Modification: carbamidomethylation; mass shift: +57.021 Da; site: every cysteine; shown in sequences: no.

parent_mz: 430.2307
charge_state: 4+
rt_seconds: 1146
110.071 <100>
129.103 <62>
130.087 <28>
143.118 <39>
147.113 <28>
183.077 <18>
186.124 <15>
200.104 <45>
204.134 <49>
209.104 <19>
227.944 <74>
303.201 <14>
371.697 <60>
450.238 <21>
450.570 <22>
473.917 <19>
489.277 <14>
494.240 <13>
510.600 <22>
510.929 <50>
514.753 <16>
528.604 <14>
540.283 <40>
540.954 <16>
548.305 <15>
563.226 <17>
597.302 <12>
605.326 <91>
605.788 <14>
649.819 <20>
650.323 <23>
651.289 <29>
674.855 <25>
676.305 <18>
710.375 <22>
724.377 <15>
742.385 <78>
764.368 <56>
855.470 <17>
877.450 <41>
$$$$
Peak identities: 147.113 (y1 +K); 204.134 (y2 +G); 303.201 (y3 +V); 548.305 (y6 +SGT); 605.326 (y7 +G); 742.385 (y8 +H); 371.697 (y8 2+); 855.470 (y9 +I); 674.855 (y13 2+); 450.238 (y13 3+); 710.375 (y14 2+ +A); 473.917 (y14 3+); 540.283 (y16 3+ +AQ); 129.103 (y1-H2O); 130.087 (y1-NH3); 186.124 (y2-H2O); 724.377 (y8-H2O); 143.118 (a2); 200.104 (internal AQ); 209.104 (internal AH); 494.240 (internal HENI); 110.071 (imm(H)); 450.570 (y13 3+ iso1)
Proposed peptides:
1. VAQAHENIIHGSGTVGK (0.99)
Mods: none; Formula: C73H120N24O24; Theoretical neutral mass: 1716.8907 Da; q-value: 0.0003; Residues the ladder does not order: A2-Q3, H5-I8, S12-T14

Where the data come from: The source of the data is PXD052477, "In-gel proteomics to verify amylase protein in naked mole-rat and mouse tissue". Organisms in this study: Mus musculus and Heterocephalus glaber. Sample details: extract: in-gel tryptic digest. Proteolysis: trypsin. The instrument was Orbitrap Exploris 480, and the fragmentation method was HCD.